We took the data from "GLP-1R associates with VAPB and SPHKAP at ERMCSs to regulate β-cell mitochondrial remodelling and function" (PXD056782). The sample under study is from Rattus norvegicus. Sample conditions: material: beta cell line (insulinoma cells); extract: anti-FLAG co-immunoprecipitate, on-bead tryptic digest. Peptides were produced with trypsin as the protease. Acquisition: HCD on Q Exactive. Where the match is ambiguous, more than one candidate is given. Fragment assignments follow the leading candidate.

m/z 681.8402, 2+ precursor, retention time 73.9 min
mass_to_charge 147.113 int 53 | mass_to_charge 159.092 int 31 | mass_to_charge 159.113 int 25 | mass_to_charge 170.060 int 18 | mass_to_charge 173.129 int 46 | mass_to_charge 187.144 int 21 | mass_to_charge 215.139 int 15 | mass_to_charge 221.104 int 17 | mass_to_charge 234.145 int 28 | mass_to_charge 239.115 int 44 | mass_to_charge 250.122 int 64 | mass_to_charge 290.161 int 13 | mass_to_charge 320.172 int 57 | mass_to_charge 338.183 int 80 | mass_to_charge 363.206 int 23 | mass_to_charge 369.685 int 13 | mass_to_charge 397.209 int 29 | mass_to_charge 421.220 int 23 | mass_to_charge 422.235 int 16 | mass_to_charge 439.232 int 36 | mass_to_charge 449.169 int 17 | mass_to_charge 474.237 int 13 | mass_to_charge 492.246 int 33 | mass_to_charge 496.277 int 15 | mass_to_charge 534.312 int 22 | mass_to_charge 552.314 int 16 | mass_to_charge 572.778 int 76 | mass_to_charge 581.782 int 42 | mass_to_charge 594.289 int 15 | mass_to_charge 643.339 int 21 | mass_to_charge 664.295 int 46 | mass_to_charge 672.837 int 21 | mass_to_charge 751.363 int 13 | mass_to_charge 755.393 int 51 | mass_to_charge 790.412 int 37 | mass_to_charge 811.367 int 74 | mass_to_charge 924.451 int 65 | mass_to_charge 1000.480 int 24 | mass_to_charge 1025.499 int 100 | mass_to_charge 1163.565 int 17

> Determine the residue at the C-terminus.
Lysine (K).

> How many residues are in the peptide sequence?
Number of residues: 12.

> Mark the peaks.
mz,ion
147.11,y1
173.13,a2
187.14,internal-TL-CO
215.14,internal-TL
221.10,internal-HT-H2O
239.12,internal-HT
250.12,y2
320.17,b3-H2O
338.18,b3
363.21,y3
421.22,b4-H2O
439.23,b4
449.17,internal-FGDE
474.24,y4-H2O
492.25,y4
552.31,b5
572.78,y10-H2O 2+
581.78,y10 2+
664.30,y6
672.84,p-H2O 2+
811.37,y7
924.45,y8
1000.48,b9
1025.50,y9

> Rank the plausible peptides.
{"SLHTLFGDELCK": "99%"}

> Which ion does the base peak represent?
At m/z 1025.499: y9, corresponding to the last 9 residues (TLFGDELCK), charge 1+.

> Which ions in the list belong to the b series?
b3, b4, b5 and b9.

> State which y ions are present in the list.
y1, y2, y3, y4, y6, y7, y8, y9 and y10.

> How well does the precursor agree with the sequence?
Calculation gives m/z 681.8397, hence an error of +0.7 ppm.